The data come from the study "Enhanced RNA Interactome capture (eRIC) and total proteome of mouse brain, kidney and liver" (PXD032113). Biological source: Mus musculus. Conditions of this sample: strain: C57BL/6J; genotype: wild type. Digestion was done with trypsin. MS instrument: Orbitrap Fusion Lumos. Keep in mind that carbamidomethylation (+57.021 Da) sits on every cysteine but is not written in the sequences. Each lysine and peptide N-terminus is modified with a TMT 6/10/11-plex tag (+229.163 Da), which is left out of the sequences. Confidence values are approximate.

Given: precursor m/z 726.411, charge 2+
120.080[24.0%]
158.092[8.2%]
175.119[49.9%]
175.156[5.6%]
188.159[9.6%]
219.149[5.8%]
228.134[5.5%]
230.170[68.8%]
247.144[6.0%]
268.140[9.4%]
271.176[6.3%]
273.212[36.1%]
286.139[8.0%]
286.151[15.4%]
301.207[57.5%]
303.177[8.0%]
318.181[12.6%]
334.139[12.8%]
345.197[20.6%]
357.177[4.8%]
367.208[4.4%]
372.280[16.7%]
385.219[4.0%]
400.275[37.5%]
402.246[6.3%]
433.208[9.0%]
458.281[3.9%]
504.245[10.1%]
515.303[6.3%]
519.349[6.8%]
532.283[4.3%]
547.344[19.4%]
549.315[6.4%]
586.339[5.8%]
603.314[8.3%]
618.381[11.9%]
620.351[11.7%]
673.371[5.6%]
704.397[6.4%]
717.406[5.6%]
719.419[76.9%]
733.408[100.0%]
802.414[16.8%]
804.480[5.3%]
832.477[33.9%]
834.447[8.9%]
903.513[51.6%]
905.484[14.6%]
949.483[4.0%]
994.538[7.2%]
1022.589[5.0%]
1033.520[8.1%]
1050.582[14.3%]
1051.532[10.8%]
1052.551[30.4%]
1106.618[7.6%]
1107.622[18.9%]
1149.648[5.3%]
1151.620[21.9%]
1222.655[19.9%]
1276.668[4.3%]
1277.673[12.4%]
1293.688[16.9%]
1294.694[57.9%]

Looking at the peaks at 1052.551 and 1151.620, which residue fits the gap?
A gap of 99.069 fits valine (V), residue mass 99.068.

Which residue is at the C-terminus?
Arginine, symbol R.

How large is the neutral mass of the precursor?
Subtract 1.00728 from the m/z and multiply the result by 2: 1450.807 Da.

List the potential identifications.
AVFADVAFVQR
Chance of being right: 99%

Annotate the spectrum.
- y1 +R, 175.12
- y2 +Q, 303.18
- y3 +V, 402.25
- y4 +F, 549.32
- y5 +A, 620.35
- y6 +V, 719.42
- y7 +D, 834.45
- y8 +A, 905.48
- y9 +F, 1052.55
- y10 +V, 1151.62
- b1 +A, 301.21
- b2 +V, 400.28
- b3 +F, 547.34
- b4 +A, 618.38
- b5 +D, 733.41
- b6 +V, 832.48
- b7 +A, 903.51
- b8 +F, 1050.58
- b9 +V, 1149.65
- y1-NH3, 158.09
- y2-NH3, 286.15
- y3-NH3, 385.22
- y4-NH3, 532.28
- a1, 273.21
- a2, 372.28
- a3, 519.35
- a6, 804.48
- a8, 1022.59
- parent-H2O++, 717.41
- internal-VF-CO, 219.15
- internal-VQ, 228.13
- internal-VF, 247.14
- internal-ADV, 286.14
- internal-VFA, 318.18
- internal-FAD, 334.14
- internal-ADVA, 357.18
- internal-VFAD, 433.21
- F immonium, 120.08
- whole tag, 230.17